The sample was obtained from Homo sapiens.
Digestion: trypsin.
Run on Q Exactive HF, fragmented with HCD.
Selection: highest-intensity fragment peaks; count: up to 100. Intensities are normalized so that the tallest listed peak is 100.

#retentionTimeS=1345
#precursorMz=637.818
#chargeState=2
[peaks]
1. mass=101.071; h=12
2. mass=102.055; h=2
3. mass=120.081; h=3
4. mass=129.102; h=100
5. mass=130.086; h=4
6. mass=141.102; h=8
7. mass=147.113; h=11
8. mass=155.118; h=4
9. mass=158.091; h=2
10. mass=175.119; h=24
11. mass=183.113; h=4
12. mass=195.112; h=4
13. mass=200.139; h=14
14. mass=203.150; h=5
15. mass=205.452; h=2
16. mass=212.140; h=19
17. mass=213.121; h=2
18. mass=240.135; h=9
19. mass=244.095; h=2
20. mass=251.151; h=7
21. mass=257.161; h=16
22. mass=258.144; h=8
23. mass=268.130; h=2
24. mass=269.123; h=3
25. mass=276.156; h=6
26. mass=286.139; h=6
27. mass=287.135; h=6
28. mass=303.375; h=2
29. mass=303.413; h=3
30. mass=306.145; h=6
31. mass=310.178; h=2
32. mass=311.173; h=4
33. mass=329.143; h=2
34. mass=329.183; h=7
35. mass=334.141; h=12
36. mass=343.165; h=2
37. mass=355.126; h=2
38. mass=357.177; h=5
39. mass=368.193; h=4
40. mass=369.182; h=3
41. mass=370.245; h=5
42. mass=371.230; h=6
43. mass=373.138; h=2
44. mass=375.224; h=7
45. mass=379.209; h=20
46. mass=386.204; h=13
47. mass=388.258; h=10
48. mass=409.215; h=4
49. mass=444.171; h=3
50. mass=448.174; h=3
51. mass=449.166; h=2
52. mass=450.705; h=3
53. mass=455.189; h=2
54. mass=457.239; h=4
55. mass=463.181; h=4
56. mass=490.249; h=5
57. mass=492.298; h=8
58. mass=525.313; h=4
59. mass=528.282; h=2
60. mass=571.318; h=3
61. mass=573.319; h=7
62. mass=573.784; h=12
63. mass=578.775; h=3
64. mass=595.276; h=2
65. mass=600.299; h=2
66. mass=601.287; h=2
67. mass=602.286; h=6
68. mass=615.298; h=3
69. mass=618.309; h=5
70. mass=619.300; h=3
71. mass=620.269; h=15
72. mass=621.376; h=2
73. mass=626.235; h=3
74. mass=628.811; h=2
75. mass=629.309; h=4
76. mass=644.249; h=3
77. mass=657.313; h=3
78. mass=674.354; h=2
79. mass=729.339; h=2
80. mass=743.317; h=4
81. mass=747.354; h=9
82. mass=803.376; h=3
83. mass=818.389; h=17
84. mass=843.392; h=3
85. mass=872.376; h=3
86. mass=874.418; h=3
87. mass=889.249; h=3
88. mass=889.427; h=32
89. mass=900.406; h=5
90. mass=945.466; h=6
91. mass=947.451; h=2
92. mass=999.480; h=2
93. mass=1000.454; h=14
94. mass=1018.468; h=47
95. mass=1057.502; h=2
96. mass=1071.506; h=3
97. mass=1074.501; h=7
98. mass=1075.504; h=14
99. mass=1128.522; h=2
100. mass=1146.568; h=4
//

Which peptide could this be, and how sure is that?
[+57.0215]-AKEAAEQDVEK, highly likely

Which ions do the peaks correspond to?
101.071 -> a_1, 102.055 -> imm E, 129.102 -> y_1-18, 130.086 -> y_1-17, 147.113 -> y_1, 240.135 -> b_2-17, 257.161 -> b_2, 258.144 -> y_2-18, 276.156 -> y_2, 311.173 -> KEA-18 internal, 329.143 -> AEQ internal, 329.183 -> KEA internal, 355.126 -> EQD-18 internal, 368.193 -> b_3-18, 369.182 -> b_3-17, 373.138 -> EQD internal, 375.224 -> y_3, 386.204 -> b_3, 444.171 -> AEQD internal, 450.705 -> b_8^2+, 457.239 -> b_4, 490.249 -> y_4, 528.282 -> b_5, 573.784 -> y_10^2+, 600.299 -> y_5-18, 601.287 -> y_5-17, 618.309 -> y_5, 628.811 -> precursor-18^2+, 629.309 -> precursor-17^2+, 657.313 -> b_6, 729.339 -> y_6-18, 747.354 -> y_6, 818.389 -> y_7, 889.427 -> y_8, 900.406 -> b_8, 999.480 -> b_9, 1000.454 -> y_9-18, 1018.468 -> y_9, 1128.522 -> b_10, 1146.568 -> y_10

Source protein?
Large ribosomal subunit protein eL13 (RPL13, P26373), residues 199 to 209.

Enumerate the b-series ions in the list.
b2, b3, b4, b5, b6, b8, b9 and b10.